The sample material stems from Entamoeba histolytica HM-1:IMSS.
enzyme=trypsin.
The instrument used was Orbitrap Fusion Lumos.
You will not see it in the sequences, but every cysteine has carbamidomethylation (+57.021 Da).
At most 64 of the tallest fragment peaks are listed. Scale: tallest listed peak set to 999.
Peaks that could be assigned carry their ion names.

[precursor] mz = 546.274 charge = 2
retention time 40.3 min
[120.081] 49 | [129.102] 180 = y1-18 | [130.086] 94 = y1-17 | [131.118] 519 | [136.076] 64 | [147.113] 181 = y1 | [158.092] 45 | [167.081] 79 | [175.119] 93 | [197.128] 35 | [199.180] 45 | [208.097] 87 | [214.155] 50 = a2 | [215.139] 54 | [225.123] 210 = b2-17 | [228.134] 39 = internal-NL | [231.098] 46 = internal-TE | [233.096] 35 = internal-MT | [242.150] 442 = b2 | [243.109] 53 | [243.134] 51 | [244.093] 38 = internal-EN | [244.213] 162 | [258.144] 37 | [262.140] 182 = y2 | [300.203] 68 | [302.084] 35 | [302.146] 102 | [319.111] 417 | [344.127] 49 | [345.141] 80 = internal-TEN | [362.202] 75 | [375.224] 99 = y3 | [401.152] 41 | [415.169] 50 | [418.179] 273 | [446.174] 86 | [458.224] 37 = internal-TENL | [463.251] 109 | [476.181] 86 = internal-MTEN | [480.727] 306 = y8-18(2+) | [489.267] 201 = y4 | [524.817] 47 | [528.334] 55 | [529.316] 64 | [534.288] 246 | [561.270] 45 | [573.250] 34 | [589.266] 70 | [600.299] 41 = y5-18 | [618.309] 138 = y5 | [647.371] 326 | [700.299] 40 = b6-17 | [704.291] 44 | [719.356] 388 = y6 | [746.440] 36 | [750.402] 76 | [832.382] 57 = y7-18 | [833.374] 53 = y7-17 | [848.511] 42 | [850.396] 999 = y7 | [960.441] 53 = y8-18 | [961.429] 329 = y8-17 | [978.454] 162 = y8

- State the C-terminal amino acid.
  K, that is, lysine.

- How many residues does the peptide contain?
  Peptide length = 9 residues.

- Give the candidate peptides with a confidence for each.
  IQMTENLDK, 99%

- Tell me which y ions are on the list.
  y1, y2, y3, y4, y5, y6, y7 and y8.

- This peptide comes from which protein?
  Calponin homology domain protein, putative (EHI_199000, C4LWU6), residues 68 to 76; it is shared, with other genes numbering 1.

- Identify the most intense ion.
  m/z 850.396 is identified as y7, representing the last 7 residues (MTENLDK), charge 1+.

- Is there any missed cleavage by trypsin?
  No missed sites.